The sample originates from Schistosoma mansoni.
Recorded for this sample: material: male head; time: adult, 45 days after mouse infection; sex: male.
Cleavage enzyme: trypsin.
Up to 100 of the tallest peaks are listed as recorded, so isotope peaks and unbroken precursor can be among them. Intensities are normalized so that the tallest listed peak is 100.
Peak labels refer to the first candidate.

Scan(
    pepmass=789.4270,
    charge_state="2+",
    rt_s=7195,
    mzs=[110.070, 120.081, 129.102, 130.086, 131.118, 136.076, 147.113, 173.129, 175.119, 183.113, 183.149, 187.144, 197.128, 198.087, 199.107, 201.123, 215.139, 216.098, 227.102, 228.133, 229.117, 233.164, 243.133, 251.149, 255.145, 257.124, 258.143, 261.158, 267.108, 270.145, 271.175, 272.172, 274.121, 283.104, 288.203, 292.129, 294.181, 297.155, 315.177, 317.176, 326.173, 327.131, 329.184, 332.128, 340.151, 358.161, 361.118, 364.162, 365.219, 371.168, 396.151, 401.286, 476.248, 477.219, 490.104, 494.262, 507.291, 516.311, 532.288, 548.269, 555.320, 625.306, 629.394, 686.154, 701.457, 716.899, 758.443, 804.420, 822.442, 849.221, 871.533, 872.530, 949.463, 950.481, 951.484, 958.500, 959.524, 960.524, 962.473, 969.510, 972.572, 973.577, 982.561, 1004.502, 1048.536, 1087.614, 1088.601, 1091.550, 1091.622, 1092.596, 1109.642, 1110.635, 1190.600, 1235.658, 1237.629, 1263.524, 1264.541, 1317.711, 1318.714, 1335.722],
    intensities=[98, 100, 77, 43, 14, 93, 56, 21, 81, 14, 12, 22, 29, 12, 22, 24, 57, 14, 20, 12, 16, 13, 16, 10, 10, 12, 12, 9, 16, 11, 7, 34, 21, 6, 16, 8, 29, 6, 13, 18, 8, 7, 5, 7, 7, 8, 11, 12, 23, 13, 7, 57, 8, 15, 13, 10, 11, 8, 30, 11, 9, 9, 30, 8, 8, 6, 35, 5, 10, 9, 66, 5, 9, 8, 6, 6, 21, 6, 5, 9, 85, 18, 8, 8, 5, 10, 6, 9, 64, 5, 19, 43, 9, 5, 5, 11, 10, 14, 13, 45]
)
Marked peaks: 110.07: immonium H, 175.12: y1, 215.14: a2, 243.13: b2, 271.18: y2-17, 288.20: y2, 340.15: internal ELD-18, 358.16: internal ELD, 364.16: internal PEH, 401.29: y3, 516.31: y4, 555.32: y9^2+, 629.39: y5, 758.44: y6, 871.53: y7, 872.53: y7 M+1, 949.46: b8, 972.57: y8, 973.58: y8 M+1, 1091.62: y9-18, 1092.60: y9-17, 1109.64: y9, 1317.71: y11-18, 1318.71: y11-18 M+1, 1335.72: y11
Candidate: ELPEHTLELDLIR 99%
Modified residues: none
Formula: C70H116N18O23
Calculated monoisotopic mass: 1576.8461 Da
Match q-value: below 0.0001
From protein: Heterogeneous nuclear ribonucleoprotein l (Hnrnp l), putative (C4QB35)
Organism: Schistosoma mansoni
Observed mass: 1576.839 Da